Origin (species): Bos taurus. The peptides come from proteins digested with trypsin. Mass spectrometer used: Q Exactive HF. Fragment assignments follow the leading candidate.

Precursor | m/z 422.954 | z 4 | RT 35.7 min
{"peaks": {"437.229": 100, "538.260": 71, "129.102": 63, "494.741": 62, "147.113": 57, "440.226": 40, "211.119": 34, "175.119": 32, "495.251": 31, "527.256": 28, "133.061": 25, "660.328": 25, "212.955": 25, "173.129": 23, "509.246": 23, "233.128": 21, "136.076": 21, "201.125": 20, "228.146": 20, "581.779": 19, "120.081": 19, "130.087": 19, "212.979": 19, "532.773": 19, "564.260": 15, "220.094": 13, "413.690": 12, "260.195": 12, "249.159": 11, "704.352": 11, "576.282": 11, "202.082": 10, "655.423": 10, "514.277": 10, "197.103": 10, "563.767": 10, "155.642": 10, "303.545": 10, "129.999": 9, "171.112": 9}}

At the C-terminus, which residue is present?
Arginine (R)

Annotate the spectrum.
- 175.119: y1 +R
- 660.328: y5
- 437.229: y7++ +GR
- 494.741: y8++ +D
- 538.260: y9++ +S
- 581.779: y10++ +S
- 228.146: b2 +AR
- 440.226: b4 +PD
- 527.256: b5 +S
- 563.767: b11++
- 211.119: b2-NH3
- 509.246: b5-H2O

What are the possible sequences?
* ARPDSSSDGRPAWMR | 0.99

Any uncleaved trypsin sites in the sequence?
There are none.

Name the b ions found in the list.
b2, b4, b5 and b11.